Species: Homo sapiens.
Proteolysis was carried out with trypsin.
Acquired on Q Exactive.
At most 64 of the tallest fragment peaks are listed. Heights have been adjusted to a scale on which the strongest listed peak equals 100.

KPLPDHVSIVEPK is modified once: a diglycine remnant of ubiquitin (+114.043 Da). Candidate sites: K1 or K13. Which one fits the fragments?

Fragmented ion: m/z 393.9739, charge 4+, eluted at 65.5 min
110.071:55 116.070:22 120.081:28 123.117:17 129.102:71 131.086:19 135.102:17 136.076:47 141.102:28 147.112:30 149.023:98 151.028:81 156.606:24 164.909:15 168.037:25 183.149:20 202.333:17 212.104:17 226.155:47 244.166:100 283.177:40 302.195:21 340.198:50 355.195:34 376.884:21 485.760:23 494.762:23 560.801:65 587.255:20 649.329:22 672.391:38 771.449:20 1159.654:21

The modification is placed on K1, which gives K[+114.0429]PLPDHVSIVEPK. Evidence: y2 at 244.166, b2 at 340.198 and y10²⁺ at 560.801. Fits K1. Does not fit K13.

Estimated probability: 99%
Ion assignments: 244.166 y2; 129.102 y1-H2O; 560.801 y10²⁺; 110.071 imm. H; 340.198 b2; 226.155 y2-H2O; 672.391 y6; 355.195 y3-H2O; 147.112 y1; 494.762 b8²⁺; 485.760 b8-H2O²⁺; 649.329 internal PDHVSI; 771.449 y7